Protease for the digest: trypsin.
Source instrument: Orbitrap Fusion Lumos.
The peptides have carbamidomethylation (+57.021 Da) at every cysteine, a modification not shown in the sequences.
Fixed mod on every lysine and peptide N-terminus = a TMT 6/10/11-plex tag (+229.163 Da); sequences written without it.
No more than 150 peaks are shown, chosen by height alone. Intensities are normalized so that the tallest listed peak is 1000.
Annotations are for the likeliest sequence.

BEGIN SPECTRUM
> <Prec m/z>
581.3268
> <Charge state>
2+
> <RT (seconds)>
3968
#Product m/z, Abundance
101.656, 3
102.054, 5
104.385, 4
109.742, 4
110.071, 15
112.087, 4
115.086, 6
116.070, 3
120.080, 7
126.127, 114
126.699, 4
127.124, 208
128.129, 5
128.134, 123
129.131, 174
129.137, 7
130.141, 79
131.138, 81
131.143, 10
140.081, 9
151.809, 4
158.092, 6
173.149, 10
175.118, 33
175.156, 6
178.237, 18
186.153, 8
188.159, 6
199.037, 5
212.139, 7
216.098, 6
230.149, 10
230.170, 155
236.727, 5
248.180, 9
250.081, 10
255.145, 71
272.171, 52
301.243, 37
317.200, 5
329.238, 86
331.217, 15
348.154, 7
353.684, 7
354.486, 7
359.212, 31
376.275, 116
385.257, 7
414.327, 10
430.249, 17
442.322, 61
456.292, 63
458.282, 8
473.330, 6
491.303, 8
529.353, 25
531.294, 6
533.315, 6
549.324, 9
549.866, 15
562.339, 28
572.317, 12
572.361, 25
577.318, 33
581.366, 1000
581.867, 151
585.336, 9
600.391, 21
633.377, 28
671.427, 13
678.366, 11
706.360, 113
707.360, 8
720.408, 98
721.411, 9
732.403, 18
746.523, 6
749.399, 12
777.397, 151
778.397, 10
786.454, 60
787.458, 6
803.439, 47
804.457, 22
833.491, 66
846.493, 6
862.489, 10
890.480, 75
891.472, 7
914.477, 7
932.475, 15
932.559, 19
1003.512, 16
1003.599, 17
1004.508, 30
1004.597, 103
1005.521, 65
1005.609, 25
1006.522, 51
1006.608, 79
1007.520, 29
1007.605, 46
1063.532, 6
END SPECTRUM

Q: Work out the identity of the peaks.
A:
mz,ion
102.05,E immonium
112.09,R-NH3 immonium
120.08,F immonium
126.13,reporter
127.12,reporter
128.13,reporter
128.13,reporter
129.13,reporter
129.14,reporter
130.14,reporter
131.14,reporter
131.14,reporter
158.09,y1-NH3+
175.12,y1+
230.17,intact tag
255.15,y2-NH3+
272.17,y2+
331.22,a1+
348.15,internal AFE
359.21,b1+
385.26,y3+
430.25,b2+
456.29,y4+
549.32,a3+
572.32,precursor-H2O++
577.32,b3+
585.34,y5+
678.37,a4+
706.36,b4+
707.36,b4+ iso1
732.40,y6+
749.40,a5+
777.40,b5+
778.40,b5+ iso1
803.44,y7+
862.49,a6+
890.48,b6+

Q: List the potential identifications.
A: EAFEAIPR [99%]

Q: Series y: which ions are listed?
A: y1, y2, y3, y4, y5, y6 and y7.

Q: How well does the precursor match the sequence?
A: m/z calculated: 581.3269. Resulting error: -0.2 ppm.

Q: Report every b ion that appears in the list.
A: b1, b2, b3, b4, b5 and b6.

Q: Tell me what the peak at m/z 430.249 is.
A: Ion: b2+. m/z: 430.249. Corresponds to the first 2 residues (EA), charge 1+.